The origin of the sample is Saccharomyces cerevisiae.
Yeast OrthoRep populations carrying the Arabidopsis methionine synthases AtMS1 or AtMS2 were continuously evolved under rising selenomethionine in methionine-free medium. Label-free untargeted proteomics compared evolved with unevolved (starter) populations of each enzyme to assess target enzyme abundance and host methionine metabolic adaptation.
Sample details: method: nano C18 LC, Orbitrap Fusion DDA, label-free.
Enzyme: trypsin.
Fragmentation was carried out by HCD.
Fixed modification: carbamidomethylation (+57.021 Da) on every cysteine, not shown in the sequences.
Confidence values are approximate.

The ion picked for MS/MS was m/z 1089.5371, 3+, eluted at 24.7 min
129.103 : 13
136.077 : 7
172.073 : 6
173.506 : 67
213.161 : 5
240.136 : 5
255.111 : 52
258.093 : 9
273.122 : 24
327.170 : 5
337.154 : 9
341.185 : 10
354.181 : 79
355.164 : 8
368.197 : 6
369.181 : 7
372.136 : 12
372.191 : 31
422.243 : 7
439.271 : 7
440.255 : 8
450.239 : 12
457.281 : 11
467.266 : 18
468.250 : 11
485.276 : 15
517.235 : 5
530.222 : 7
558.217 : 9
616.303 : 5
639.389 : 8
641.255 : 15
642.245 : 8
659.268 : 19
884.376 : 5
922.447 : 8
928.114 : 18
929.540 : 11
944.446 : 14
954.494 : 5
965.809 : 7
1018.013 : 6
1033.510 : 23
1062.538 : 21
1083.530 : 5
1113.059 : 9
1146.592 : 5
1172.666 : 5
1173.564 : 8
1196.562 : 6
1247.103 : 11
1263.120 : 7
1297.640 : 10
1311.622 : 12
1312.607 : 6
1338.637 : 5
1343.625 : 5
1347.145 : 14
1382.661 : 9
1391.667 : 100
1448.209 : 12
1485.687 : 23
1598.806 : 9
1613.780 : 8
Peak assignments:
y8: 944.446
y13: 1485.687
y14: 1613.780
y20 2+: 1062.538
y21 2+: 1113.059
y23 2+: 1263.120
y25 2+: 1391.667
y26 2+: 1448.209
b2: 172.073
b3: 273.122
b4: 372.191
b5: 485.276
y25-H2O 2+: 1382.661
b3-H2O: 255.111
b4-H2O: 354.181
b4-NH3: 355.164
b5-H2O: 467.266
b5-NH3: 468.250
a5: 457.281
precursor-H2O 3+: 1083.530
int. VL: 213.161
int. PC: 258.093
int. TPGA: 327.170
int. PCN: 372.136
int. PCNW: 558.217
int. PCNWT: 659.268
imm. Y: 136.077
Sequence: NGTVLPCNWTPGAATIKPTVEDSKEYFEAA (0.90)
Matched intensity: 58%; Protein's organism: Saccharomyces cerevisiae; Neutral mass: 3265.589 Da; Specificity: one end was not made by the enzyme